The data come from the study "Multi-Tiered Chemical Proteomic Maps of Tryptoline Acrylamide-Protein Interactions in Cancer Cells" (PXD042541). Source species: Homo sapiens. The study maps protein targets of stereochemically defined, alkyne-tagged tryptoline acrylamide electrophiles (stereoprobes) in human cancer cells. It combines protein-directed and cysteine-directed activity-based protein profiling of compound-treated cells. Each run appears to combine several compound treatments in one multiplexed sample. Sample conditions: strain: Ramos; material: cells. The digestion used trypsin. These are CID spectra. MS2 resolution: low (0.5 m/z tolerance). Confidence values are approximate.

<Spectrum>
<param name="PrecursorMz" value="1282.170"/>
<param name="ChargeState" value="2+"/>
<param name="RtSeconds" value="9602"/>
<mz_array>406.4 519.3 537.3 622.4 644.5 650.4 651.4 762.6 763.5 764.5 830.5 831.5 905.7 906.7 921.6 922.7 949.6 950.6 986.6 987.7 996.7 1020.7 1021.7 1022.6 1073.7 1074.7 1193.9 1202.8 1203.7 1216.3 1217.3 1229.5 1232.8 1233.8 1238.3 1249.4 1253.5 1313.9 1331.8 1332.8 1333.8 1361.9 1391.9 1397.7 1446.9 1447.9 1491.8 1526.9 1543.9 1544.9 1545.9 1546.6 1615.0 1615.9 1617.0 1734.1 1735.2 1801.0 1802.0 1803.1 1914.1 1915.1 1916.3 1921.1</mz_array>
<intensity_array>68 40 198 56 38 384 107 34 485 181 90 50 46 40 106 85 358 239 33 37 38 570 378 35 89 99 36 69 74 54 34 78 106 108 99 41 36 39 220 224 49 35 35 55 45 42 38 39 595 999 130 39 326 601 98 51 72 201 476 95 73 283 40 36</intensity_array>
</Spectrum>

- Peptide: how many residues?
  Its length is 19 residues.

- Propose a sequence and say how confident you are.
  (+304.21)-TMILWAPDEESGVWLEQVR (0.99)

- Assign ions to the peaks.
  644.5 -> y5; 830.5 -> y6 +W; 986.6 -> y8 +GV; 1073.7 -> y9 +S; 1202.8 -> y10 +E; 1331.8 -> y11 +E; 1543.9 -> y13 +PD; 1615.0 -> y14 +A; 1801.0 -> y15 +W; 1914.1 -> y16 +L; 406.4 -> b1 +(+304.21)-T; 650.4 -> b3 +MI; 763.5 -> b4 +L; 949.6 -> b5 +W; 1020.7 -> b6 +A; 1232.8 -> b8 +PD; 1361.9 -> b9 +E; 1734.1 -> b13; 1313.9 -> y11-H2O; 1526.9 -> y13-NH3; 519.3 -> b2-H2O; 622.4 -> a3; 921.6 -> a5; 537.3 -> b2 or y9++; 651.4 -> b3 iso1; 764.5 -> b4 iso1; 831.5 -> y6 iso1; 950.6 -> b5 iso1; 1021.7 -> b6 iso1; 1332.8 -> y11 iso1

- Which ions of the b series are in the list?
  b1, b3, b4, b5, b6, b8, b9 and b13.

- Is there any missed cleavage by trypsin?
  No missed sites.

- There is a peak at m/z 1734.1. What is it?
  m/z 1734.1: b13, the first 13 residues (TMILWAPDEESGV), charge 1+.

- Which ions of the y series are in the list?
  y5, y6, y8, y9, y10, y11, y13, y14, y15 and y16.